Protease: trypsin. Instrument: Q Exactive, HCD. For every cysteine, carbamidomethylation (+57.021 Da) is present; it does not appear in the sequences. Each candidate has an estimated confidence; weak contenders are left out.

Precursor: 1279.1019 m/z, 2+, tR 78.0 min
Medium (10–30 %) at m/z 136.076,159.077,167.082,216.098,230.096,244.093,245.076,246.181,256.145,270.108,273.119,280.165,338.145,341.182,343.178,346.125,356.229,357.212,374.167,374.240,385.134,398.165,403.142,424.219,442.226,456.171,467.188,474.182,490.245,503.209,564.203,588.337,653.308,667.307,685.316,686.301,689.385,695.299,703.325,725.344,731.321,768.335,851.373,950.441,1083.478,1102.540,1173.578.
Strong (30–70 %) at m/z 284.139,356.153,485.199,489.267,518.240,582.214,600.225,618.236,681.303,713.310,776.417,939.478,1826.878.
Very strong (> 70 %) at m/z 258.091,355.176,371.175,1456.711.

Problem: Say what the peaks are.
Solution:
246.181 y2
374.240 y3
489.267 y4
588.337 y5
689.385 y6
776.417 y7
939.478 y8
1102.540 y9
1173.578 y10
1456.711 y12
1826.878 y15
216.098 b3
273.119 b4
374.167 b5
503.209 b6
618.236 b7
731.321 b8
356.229 y3-H2O
357.212 y3-NH3
356.153 b5-H2O
485.199 b6-H2O
600.225 b7-H2O
713.310 b8-H2O
1083.478 b11-H2O
703.325 a8
159.077 internal GT
230.096 internal PC-CO
244.093 internal DQ
245.076 internal ED
256.145 internal PW-CO
258.091 internal PC
284.139 internal PW
346.125 internal TED
355.176 internal PWA
371.175 internal LPC
442.226 internal VDQV
518.240 internal PWAY
681.303 internal PWAYY
725.344 internal PCIPWA
768.335 internal PWAYYS
136.076 immonium Y

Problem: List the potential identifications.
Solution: SGAGTEDLPCIPWAYYSTVDQVK
Chance of being right: 99%

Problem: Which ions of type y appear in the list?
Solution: y2, y3, y4, y5, y6, y7, y8, y9, y10, y12 and y15.

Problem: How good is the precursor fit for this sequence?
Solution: The error is +2.0 ppm relative to the theoretical m/z of 1279.0994.

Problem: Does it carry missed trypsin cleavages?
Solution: No.

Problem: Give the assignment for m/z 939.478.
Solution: m/z 939.478, ion y8, the last 8 residues (YSTVDQVK), charge 1+.